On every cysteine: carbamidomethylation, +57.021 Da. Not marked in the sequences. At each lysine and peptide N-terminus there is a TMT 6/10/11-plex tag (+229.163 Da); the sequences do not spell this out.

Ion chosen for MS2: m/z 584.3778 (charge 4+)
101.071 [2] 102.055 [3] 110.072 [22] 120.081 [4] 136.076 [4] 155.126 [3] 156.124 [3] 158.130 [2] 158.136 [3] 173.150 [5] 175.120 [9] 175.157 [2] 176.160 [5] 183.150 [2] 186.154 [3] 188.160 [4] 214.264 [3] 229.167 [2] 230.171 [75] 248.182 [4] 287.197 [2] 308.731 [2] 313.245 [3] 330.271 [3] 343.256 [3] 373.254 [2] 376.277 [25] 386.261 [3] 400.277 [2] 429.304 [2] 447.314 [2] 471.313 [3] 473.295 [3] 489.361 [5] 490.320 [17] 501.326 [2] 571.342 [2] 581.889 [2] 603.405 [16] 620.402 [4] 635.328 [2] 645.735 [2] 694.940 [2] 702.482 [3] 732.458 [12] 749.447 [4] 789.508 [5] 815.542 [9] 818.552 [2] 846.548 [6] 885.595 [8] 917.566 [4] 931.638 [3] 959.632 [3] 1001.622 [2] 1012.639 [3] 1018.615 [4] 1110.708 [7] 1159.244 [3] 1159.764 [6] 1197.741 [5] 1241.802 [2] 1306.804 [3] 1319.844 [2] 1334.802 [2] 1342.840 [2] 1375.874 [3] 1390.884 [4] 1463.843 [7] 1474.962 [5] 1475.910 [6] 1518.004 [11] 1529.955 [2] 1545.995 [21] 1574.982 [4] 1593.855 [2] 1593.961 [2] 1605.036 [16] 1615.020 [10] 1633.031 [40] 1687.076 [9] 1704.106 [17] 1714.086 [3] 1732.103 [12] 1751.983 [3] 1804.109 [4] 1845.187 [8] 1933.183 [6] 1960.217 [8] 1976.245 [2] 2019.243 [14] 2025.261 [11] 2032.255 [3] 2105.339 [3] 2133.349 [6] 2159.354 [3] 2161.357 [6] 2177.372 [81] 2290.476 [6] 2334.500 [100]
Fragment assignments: [(2334.500, "parent"), (230.171, "whole tag"), (1633.031, "b10"), (376.277, "y1"), (1545.995, "b9"), (490.320, "y2"), (1704.106, "a11"), (603.405, "y3"), (1605.036, "a10"), (1732.103, "b11"), (1518.004, "a9"), (1615.020, "b10-H2O"), (1845.187, "b12"), (846.548, "b4"), (1474.962, "b8"), (789.508, "y5"), (1018.615, "y8"), (917.566, "y7"), (702.482, "y4"), (959.632, "b5"), (1714.086, "b11-H2O"), (473.295, "y2-NH3"), (1375.874, "y9"), (471.313, "b5-H2O^2+"), (931.638, "a5"), (373.254, "b3^2+"), (818.552, "a4")]
Putative IDs:
#1 GKTTIKTGASVLNK: very high, 99%
Mods: only the fixed ones | Formula: C93[13C]16H192N22[15N]4O28 | Mass error: +0.1 ppm | Intensity explained: 52% | From protein: ATP-dependent RNA helicase DDX1 (DDX1, Q92499) | Location: 77-90 | Organism: Homo sapiens

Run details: The sample was prepared from Homo sapiens. Sample details: strain: iPSC line with NKX2-1 GFP and SFTPC tdTomato reporters; material: iPSC-derived alveolar epithelial type 2 cells; genotype: doxycycline-inducible KRAS G12D in AAVS1; extract: whole proteome; tmt mix: doxycycline vs vehicle. Proteins were proteolysed with trypsin. The spectra were recorded on Q Exactive HF-X. Note that fragments of known charge are reported as if singly charged.